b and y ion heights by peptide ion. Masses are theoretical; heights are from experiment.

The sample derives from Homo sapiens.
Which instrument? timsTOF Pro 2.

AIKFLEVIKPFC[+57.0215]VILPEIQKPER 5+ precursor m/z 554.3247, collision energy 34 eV
657.368|100 y5
304.162|32 y2
702.419|29 b6
498.777|26 y8^2
401.214|23 y3
1109.631|11 y9

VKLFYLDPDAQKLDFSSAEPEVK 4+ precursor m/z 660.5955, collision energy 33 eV
880.939|100 y16^2
472.277|96 y4
832.412|77 y15^2
546.292|54 b9^2
651.386|51 b5
336.682|48 y6^2
759.388|47 y7
774.899|45 y14^2
672.356|43 y6
879.497|42 b7
1091.577|42 b9
488.323|33 b4
938.452|29 y17^2
375.224|26 y3
846.420|23 y8
1349.695|23 y12
341.255|22 b3
993.489|14 y9
301.163|12 y5^2
601.319|12 y5
1108.516|11 y10
1221.600|11 y11

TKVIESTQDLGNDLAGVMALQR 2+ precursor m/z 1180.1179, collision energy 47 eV
571.345|100 b5
1002.510|38 b9
303.178|30 y2
1357.726|14 y13
1514.770|12 b14
618.339|11 y5
1472.753|11 y14

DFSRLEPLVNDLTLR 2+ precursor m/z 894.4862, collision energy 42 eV
619.320|100 b5
1040.610|73 y9
731.405|66 y6
1286.638|51 b11
1171.611|27 b10
502.335|24 y4
958.499|24 b8
1057.568|24 b9

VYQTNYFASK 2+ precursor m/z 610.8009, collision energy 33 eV
234.145|100 y2
615.314|64 y5
305.182|62 y3
492.245|60 b4
1121.526|60 y9
729.357|58 y6
958.463|58 y8
830.404|49 y7
916.420|40 b7
452.250|32 y4